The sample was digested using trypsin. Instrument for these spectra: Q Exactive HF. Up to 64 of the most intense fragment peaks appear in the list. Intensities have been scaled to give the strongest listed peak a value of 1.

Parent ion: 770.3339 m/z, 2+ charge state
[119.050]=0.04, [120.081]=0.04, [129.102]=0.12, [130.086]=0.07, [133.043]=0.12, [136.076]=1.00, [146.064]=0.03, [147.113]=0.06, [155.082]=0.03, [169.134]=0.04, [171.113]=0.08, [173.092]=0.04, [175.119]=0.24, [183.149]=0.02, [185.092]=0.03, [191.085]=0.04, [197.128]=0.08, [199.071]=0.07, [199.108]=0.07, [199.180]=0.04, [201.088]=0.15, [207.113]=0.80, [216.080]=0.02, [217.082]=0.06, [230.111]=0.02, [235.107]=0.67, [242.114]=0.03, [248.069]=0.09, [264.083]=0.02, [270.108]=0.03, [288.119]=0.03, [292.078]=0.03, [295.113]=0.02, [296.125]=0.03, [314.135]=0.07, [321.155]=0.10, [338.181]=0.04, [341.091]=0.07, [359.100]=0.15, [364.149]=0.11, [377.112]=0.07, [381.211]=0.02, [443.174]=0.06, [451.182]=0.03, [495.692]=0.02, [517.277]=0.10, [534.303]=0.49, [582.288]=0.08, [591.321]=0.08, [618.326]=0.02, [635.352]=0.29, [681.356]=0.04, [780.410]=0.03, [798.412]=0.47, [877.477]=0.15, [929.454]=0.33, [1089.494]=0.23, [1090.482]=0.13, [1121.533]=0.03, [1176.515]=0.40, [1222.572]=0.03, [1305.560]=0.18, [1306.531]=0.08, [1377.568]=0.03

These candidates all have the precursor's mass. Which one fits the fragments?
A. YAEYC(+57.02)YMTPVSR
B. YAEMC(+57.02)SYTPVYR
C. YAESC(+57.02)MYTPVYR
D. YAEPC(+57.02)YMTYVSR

C fits best. Totals of matched b and y ions: 5 for A, 9 for B, 12 for C and 5 for D.

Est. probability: 0.99
Marked peaks: 136.076 imm Y, 207.113 a2, 235.107 b2, 534.303 y4, 798.412 y6, 1176.515 y9, 929.454 y7, 635.352 y5, 175.119 y1, 1089.494 y8, 1305.560 y10, 201.088 internal AE, 359.100 internal ESC(+57.02)-H2O, 133.043 imm C(cam), 364.149 b3, 517.277 y4-NH3, 321.155 y2-NH3, 248.069 internal SC(+57.02), 171.113 internal TP-CO, 197.128 internal PV, 199.071 internal ES-H2O, 199.108 internal TP, 377.112 internal ESC(+57.02), 217.082 internal ES, 338.181 y2, 169.134 internal PV-CO, 173.092 internal AE-CO, 292.078 internal C(+57.02)M, 780.410 y6-H2O, 270.108 internal AES-H2O, 451.182 b4, 288.119 internal AES, 618.326 y5-NH3, 264.083 internal C(+57.02)M-CO, 295.113 internal MY
Apparently also in the isolation window: MSPTDEPVVSNSFK [z=2] - 147.113 y1, 381.211 y3, 582.288 y5, 681.356 y6, 877.477 y8